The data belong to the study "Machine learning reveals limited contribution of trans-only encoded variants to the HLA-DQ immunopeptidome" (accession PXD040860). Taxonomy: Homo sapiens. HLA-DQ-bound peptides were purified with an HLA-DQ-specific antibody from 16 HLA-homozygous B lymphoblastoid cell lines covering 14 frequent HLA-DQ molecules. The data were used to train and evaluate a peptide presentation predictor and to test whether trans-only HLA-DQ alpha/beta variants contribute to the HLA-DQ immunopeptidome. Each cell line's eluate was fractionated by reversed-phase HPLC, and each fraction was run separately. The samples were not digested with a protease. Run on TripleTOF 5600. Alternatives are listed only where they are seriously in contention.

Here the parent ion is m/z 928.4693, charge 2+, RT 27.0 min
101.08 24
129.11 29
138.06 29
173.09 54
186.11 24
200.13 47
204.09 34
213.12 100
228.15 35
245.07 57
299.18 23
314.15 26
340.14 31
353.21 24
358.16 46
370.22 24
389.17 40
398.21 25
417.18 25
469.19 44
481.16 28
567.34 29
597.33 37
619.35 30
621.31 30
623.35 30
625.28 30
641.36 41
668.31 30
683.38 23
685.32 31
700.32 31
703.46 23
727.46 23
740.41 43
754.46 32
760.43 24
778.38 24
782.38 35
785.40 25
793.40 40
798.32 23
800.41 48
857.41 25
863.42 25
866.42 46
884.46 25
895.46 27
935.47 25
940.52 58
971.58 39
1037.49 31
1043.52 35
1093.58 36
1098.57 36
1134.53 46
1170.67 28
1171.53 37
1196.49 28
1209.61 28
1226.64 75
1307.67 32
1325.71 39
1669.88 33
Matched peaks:
y2: 173.09
b2: 245.07
b3: 358.16
b6: 700.32
b11: 1226.64
b12: 1325.71
b4-H2O: 469.19
b8-H2O: 866.42
b10-H2O: 1093.58
b11-NH3: 1209.61
b12-H2O: 1307.67
Top candidate: EDLEVNIAKVDVTEQPG 0.90
Modifications: none; Elemental formula: C79H130N20O31; Precursor mass error: +1.6 ppm; Share of listed intensity explained: 22%; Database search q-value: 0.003; Organism: Homo sapiens; Residues whose order the peaks leave open: E1-D2, E4-N6, I7-D11, T13-Q15, P16-G17